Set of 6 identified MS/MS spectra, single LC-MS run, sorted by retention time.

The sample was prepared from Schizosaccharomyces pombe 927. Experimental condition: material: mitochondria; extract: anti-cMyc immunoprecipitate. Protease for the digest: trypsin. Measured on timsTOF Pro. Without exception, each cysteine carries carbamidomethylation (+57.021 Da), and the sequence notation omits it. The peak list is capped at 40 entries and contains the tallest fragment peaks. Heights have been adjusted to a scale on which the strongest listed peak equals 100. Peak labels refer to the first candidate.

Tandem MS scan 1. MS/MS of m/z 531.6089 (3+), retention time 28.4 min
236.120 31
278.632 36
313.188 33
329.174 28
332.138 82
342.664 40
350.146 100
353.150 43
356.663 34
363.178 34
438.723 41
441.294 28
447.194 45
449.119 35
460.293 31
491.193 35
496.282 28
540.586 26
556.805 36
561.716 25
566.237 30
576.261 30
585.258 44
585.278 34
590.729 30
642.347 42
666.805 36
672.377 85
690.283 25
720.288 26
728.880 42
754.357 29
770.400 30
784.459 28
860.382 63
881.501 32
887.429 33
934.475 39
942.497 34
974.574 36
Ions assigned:
- y7, 784.459
- y8 +P, 881.501
- b3 +HPD, 350.146
- b4 +P, 447.194
- b6^2+ +HQ, 356.663
- y9-H2O^2+, 496.282
- b3-H2O, 332.138
- b5-H2O, 566.237
- int. PSK, 313.188
- int. PHQ, 363.178
ID: HPDPHQPLPDPSKK
ID confidence: 90%
Also possible: none in contention
Modifications: none | Monoisotopic mass: 1591.8107 Da | Cleavages seen: 4 of 13 | Protein match: Probable NADH-ubiquinone oxidoreductase C3A11.07, mitochondrial (SPAC3A11.07, O14121) | Residues: 79-92 | Organism: Schizosaccharomyces pombe

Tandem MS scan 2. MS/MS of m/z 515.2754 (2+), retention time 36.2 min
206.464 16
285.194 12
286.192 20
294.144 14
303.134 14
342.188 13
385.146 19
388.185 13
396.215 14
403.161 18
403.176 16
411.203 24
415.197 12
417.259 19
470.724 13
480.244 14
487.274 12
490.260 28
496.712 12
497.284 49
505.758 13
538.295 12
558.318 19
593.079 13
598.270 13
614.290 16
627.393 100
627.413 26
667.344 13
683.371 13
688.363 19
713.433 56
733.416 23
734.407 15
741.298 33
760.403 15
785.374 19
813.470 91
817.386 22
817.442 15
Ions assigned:
- y3 +NKR, 417.259
- y5 +LP, 627.393
- y6 +W, 813.470
- b3 +SEW, 403.161
- y2-NH3, 286.192
- y4-NH3, 497.284
- b3-H2O, 385.146
ID: SEWLPNKR
ID confidence: 90%
Also possible: none in contention
Modifications: none | Monoisotopic mass: 1028.5403 Da | Cleavages seen: 3 of 7 | Protein match: O-glycoside alpha-1,2-mannosyltransferase omh1 (omh1, O60160) | Residues: 62-69 | Organism: Schizosaccharomyces pombe

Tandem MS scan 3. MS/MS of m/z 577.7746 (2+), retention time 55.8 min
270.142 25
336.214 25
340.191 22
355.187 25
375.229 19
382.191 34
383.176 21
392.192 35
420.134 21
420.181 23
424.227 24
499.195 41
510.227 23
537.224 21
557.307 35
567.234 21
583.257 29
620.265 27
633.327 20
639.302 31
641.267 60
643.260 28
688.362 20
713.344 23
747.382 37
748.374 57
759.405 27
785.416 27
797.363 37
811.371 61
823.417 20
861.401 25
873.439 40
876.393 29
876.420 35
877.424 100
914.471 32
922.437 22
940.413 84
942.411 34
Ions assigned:
- y4, 510.227
- y5 +M, 641.267
- y7 +GL, 811.371
- y8 +E, 940.413
- b8, 861.401
- y8-CH4SO, 876.420
ID: TLEGLMESM(+15.99)K
ID confidence: 90%
Also possible: TLEGLM(+15.99)ESMK (5%)
These differ only in where the modification sits.
Modifications: oxidation on M9 | Monoisotopic mass: 1153.5359 Da | Cleavages seen: 5 of 9 | Protein match: ER membrane protein complex subunit 3 (SPBC1711.03, Q9P787) | Residues: 108-117 | Organism: Schizosaccharomyces pombe

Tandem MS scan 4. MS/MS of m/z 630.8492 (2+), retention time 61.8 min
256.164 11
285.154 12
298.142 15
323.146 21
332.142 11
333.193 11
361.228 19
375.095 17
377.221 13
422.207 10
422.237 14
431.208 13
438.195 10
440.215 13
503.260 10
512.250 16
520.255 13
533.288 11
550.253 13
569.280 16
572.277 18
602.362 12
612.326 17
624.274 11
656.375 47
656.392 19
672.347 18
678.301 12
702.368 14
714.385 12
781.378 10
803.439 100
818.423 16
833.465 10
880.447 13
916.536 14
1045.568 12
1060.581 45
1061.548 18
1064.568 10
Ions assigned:
- y7, 656.375
- y8 +F, 803.439
- y9 +I, 916.536
- y11 +GS, 1060.581
- int. GVQ, 285.154
ID: TVGSIFGAGVQPK
ID confidence: 90%
Also possible: none in contention
Modifications: none | Monoisotopic mass: 1259.6874 Da | Cleavages seen: 4 of 12 | Protein match: Probable zinc transporter zrg17 (zrg17, O14329) | Residues: 364-376 | Organism: Schizosaccharomyces pombe

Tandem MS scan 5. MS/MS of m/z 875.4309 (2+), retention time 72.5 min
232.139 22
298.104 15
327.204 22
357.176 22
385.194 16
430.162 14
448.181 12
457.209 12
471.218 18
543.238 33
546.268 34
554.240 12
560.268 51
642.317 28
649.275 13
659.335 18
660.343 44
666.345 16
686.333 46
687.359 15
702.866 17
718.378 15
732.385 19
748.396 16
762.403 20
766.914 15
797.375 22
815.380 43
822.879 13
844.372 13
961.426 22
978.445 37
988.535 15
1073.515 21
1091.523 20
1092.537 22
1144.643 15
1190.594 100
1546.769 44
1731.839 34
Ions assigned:
- y5, 560.268
- y6 +V, 659.335
- b6, 686.333
- b7 +E, 815.380
- b8 +Y, 978.445
- b9 +I, 1091.523
- b9^2+, 546.268
- b10 +V, 1190.594
- b13 +LNE, 1546.769
- y4-NH3, 430.162
- y5-NH3, 543.238
- y6-NH3, 642.317
- b7-H2O, 797.375
- b8-NH3, 961.426
- b9-H2O, 1073.515
- int. VLN, 327.204
- int. LNE, 357.176
- int. LNEN, 471.218
ID: EAEKEVEYIVLNENA
ID confidence: 90%
Also possible: none in contention
Modifications: none | Monoisotopic mass: 1748.8469 Da | Cleavages seen: 6 of 14 | Protein match: Uncharacterized transporter C22E12.01 (SPAC22E12.01, Q10354) | Residues: 360-374 | Organism: Schizosaccharomyces pombe

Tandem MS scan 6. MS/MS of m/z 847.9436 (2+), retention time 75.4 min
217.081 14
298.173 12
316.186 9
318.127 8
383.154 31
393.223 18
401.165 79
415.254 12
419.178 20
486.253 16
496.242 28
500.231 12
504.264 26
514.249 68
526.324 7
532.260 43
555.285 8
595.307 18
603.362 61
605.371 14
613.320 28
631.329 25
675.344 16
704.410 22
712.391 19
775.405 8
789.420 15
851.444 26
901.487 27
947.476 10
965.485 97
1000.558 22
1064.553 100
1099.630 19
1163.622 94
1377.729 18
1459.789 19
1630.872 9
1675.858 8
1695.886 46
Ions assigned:
- y3 +FAR, 393.223
- y5 +PL, 603.362
- y6 +T, 704.410
- y7 +M(+15.99), 851.444
- y8 +N, 965.485
- y9 +V, 1064.553
- y10 +V, 1163.622
- b2 +SE, 217.081
- b3 +T, 318.127
- b4 +T, 419.178
- b5 +I, 532.260
- b6 +V, 631.329
- y8-CH4SO, 901.487
- y8-H2O, 947.476
- y9-CH4SO, 1000.558
- y10-CH4SO, 1099.630
- b4-H2O, 401.165
- b5-H2O, 514.249
- b6-H2O, 613.320
- b7-H2O, 712.391
- a5, 504.264
- int. TTI-H2O, 298.173
- int. TTI, 316.186
- int. TTIV, 415.254
ID: SETTIVVNM(+15.99)TPLFAR
ID confidence: 99%
Also possible: none in contention
Modifications: oxidation on M9 | Monoisotopic mass: 1693.8709 Da | Cleavages seen: 10 of 14 | Protein match: Uncharacterized J domain-containing protein C63.03 (SPCC63.03, Q9Y7T0) | Residues: 119-133 | Organism: Schizosaccharomyces pombe